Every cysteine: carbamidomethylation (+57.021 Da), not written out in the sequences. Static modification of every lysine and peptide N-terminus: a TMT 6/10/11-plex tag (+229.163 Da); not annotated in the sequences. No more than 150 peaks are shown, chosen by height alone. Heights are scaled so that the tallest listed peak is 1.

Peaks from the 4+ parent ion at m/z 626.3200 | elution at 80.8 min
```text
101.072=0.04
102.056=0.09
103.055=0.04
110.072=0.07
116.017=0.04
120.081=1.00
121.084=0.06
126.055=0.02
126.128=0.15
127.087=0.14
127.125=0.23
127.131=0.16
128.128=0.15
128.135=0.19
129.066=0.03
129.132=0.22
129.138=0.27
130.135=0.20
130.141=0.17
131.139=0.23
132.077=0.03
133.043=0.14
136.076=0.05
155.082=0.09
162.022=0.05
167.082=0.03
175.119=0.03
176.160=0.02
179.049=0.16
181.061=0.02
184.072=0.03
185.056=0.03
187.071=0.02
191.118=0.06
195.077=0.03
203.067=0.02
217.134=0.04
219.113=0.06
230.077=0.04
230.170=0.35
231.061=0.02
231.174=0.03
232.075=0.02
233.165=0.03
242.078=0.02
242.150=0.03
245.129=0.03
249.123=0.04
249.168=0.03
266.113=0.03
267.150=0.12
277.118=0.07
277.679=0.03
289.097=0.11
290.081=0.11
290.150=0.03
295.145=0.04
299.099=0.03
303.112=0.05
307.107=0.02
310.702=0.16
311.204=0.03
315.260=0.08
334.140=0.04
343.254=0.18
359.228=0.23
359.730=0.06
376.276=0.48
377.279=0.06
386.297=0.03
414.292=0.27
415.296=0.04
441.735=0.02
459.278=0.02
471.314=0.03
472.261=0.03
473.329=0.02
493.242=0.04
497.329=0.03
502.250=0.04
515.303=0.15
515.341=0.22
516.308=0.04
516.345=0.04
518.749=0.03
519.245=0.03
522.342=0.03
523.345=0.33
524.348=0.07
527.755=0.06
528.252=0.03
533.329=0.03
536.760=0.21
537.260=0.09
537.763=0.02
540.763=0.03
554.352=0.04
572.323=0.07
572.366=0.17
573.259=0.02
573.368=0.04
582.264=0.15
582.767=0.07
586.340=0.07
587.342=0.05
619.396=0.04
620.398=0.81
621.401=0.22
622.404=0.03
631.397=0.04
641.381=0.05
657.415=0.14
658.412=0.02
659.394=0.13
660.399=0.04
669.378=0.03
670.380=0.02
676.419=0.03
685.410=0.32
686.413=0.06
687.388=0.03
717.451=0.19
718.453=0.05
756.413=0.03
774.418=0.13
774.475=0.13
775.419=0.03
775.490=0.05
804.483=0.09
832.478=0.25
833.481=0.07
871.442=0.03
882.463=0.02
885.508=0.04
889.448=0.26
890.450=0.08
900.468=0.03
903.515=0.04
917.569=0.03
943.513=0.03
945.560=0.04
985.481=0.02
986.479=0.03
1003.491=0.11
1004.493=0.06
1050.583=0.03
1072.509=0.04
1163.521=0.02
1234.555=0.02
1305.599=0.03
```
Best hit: LATGSDDNCAAFFEGPPFK
Estimated confidence: very high, 99%
Elemental formula: C107[13C]8H170N24[15N]2O34S
Theoretical neutral mass: 2501.2303 Da
Mass error: +8.2 ppm
Intensity explained: 72%
Backbone bonds with an ion: 18 of 18
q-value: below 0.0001
Taxon: Mus musculus
Precursor neutral mass: 2501.251 Da
Marked peaks: 102.056: imm(E); 120.081: imm(F); 121.084: imm(F) M+1; 126.128: reporter ion; 127.087: int(GP-CO); 127.125: reporter ion; 127.131: reporter ion; 128.128: reporter ion; 128.135: reporter ion; 129.132: reporter ion; 129.138: reporter ion; 130.135: reporter ion; 130.141: reporter ion; 131.139: reporter ion; 133.043: imm(C(cam)); 155.082: int(GP); 185.056: int(SD-H2O); 187.071: int(EG); 191.118: int(AF-CO); 203.067: int(SD); 217.134: int(PF-CO); 219.113: int(AF); 230.077: int(DN); 230.170: whole tag; 231.061: int(DD); 231.174: whole tag M+1; 232.075: int(CA); 245.129: int(PF); 249.123: int(FE-CO); 267.150: int(FF-CO); 277.118: int(FE); 290.150: int(AAF); 295.145: int(FF); 303.112: int(CAA); 310.702: y3++; 311.204: y3++ M+1; 315.260: a1; 334.140: int(FEG); 343.254: b1; 359.228: y4++; 359.730: y4++ M+1; 376.276: y1; 377.279: y1 M+1; 386.297: a2; 414.292: b2; 415.296: b2 M+1; 497.329: b3-H2O; 515.341: b3; 516.345: b3 M+1; 523.345: y2; 524.348: y2 M+1; 554.352: b4-H2O; 572.366: b4; 573.368: b4 M+1; 620.398: y3; 621.401: y3 M+1; 622.404: y3 M+2; 631.397: a5; 641.381: b5-H2O; 659.394: b5; 660.399: b5 M+1; 717.451: y4; 718.453: y4 M+1; 756.413: b6-H2O; 774.418: b6; 774.475: y5; 775.419: b6 M+1; 871.442: b7-H2O; 885.508: y6-H2O; 889.448: b7; 890.450: b7 M+1; 903.515: y6; 985.481: b8-H2O; 986.479: b8-H2O M+1; 1003.491: b8; 1004.493: b8 M+1; 1050.583: y7; 1163.521: b9; 1234.555: b10; 1305.599: b11

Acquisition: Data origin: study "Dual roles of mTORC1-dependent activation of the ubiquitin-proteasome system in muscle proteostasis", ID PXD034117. Sample: Mus musculus. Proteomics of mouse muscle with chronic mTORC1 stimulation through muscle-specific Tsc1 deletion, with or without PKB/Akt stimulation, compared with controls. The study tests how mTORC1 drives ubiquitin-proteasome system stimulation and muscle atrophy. Cleaved with trypsin. Data acquired on Q Exactive HF.